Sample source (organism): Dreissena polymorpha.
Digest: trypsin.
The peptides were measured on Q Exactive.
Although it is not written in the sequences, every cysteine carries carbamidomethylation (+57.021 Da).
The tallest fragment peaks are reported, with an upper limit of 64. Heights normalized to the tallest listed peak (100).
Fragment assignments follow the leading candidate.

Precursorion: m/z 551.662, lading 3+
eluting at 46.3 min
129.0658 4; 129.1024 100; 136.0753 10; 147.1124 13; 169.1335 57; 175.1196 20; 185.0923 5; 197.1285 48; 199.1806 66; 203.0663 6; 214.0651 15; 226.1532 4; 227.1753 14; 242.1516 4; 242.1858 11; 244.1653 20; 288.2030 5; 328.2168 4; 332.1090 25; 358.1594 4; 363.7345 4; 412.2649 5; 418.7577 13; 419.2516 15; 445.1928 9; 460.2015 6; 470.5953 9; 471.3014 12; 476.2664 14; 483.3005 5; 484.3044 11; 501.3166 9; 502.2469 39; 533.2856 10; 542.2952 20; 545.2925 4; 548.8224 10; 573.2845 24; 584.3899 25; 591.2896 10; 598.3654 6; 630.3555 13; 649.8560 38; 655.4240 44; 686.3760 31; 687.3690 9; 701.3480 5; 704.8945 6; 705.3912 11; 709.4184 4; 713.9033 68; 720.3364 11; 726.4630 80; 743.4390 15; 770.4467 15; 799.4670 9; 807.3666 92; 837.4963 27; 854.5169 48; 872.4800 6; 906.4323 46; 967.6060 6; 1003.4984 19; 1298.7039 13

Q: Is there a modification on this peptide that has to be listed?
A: No.

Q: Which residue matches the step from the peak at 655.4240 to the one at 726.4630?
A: Peak-to-peak difference 71.0390; matches alanine (A), residue mass 71.0371.

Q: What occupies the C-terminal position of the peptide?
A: Lysine, written K.

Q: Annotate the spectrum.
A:
- 147.11: y1
- 244.17: y2
- 471.30: y4
- 584.39: y5
- 655.42: y6
- 328.22: y6 2+
- 726.46: y7
- 363.73: y7 2+
- 854.52: y8
- 967.61: y9
- 484.30: y9 2+
- 548.82: y10 2+
- 1298.70: y12
- 649.86: y12 2+
- 713.90: y13 2+
- 770.45: y14 2+
- 227.18: b2
- 686.38: b6
- 799.47: b7
- 129.10: y1-H2O
- 226.15: y2-H2O
- 837.50: y8-NH3
- 419.25: y8-NH3 2+
- 704.89: y13-H2O 2+
- 705.39: y13-NH3 2+
- 169.13: b3-H2O 2+
- 199.18: a2
- 203.07: internal SD
- 242.15: internal IQ
- 242.19: internal LK
- 332.11: internal SDE
- 358.16: internal DEI
- 412.26: internal AALR
- 445.19: internal SDEI
- 460.20: internal KSDE

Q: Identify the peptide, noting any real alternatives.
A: LLKSDEIQAALRAPK
Confidence in the match: high